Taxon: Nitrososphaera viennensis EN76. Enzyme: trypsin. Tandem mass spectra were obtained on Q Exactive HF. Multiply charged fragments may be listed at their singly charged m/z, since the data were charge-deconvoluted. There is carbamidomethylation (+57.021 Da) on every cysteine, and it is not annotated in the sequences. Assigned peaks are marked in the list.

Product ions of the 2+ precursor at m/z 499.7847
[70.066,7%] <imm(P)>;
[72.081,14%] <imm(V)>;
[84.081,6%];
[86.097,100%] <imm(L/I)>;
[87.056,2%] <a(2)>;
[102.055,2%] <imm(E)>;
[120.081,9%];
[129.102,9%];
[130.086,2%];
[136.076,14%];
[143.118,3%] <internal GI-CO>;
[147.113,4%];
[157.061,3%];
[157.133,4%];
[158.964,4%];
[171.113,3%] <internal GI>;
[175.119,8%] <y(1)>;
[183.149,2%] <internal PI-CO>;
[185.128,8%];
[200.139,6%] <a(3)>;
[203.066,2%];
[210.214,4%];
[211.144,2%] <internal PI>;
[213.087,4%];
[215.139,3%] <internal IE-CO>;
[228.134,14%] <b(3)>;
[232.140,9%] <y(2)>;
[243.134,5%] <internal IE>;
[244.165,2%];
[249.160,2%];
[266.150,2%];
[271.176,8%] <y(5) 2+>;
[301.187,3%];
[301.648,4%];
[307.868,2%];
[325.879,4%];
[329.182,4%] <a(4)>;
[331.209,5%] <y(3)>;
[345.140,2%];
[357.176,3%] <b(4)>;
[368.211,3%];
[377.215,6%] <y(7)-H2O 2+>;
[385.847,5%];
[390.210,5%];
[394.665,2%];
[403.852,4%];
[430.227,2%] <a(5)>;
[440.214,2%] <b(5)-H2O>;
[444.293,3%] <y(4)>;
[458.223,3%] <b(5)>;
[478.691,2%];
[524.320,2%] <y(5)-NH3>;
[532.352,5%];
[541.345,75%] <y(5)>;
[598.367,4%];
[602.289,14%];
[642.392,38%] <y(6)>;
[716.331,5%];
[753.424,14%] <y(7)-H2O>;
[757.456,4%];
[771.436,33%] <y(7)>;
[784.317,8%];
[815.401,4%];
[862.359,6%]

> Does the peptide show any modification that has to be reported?
No.

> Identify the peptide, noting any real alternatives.
GGIETPIVGR
Certainty: confident, 99%

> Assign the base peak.
m/z 86.097 is assigned as imm(L/I), that is, the immonium ion of leucine or isoleucine.

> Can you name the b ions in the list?
b3, b4 and b5.

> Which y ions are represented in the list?
y1, y2, y3, y4, y5, y6 and y7.